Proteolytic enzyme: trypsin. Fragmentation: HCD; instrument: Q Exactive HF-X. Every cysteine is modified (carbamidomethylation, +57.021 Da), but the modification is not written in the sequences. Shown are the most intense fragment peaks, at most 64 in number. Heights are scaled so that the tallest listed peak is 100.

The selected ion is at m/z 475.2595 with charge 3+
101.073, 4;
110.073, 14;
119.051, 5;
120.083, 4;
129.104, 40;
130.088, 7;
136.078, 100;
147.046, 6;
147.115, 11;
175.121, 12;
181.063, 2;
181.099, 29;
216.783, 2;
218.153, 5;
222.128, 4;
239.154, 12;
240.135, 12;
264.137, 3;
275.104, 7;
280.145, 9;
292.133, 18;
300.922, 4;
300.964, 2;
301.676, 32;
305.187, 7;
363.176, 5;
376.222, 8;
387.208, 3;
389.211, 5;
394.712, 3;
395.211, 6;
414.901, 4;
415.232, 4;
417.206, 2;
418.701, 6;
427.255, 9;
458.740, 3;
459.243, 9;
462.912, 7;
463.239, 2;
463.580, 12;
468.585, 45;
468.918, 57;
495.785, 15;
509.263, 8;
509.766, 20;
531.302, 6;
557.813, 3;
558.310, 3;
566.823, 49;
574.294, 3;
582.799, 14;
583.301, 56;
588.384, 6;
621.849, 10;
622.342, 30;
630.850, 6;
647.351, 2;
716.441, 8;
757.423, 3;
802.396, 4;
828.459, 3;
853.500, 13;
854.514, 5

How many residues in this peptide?
13 residues long.

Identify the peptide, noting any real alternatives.
YQAAHHQLVASAK
Est. probability: 0.99

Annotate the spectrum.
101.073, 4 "immonium Q";
110.073, 14 "immonium H";
119.051, 5 "?";
120.083, 4 "?";
129.104, 40 "y1-H2O";
130.088, 7 "y1-NH3";
136.078, 100 "immonium Y";
147.046, 6 "?";
147.115, 11 "y1";
175.121, 12 "?";
181.063, 2 "?";
181.099, 29 "?";
216.783, 2 "?";
218.153, 5 "y2";
222.128, 4 "?";
239.154, 12 "?";
240.135, 12 "?";
264.137, 3 "a2";
275.104, 7 "b2-NH3";
280.145, 9 "int. AAH";
292.133, 18 "b2";
300.922, 4 "?";
300.964, 2 "?";
301.676, 32 "?";
305.187, 7 "y3";
363.176, 5 "?";
376.222, 8 "y4";
387.208, 3 "?";
389.211, 5 "?";
394.712, 3 "?";
395.211, 6 "?";
414.901, 4 "?";
415.232, 4 "?";
417.206, 2 "int. AAHH";
418.701, 6 "b7++";
427.255, 9 "y8++";
458.740, 3 "?";
459.243, 9 "?";
462.912, 7 "?";
463.239, 2 "?";
463.580, 12 "?";
468.585, 45 "?";
468.918, 57 "?";
495.785, 15 "y9++";
509.263, 8 "?";
509.766, 20 "?";
531.302, 6 "y10++";
557.813, 3 "y11-H2O++";
558.310, 3 "y11-NH3++";
566.823, 49 "y11++";
574.294, 3 "?";
582.799, 14 "?";
583.301, 56 "?";
588.384, 6 "y6";
621.849, 10 "y12-H2O++";
622.342, 30 "y12-NH3++";
630.850, 6 "y12++";
647.351, 2 "?";
716.441, 8 "y7";
757.423, 3 "?";
802.396, 4 "?";
828.459, 3 "?";
853.500, 13 "y8";
854.514, 5 "?"

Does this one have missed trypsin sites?
There are none.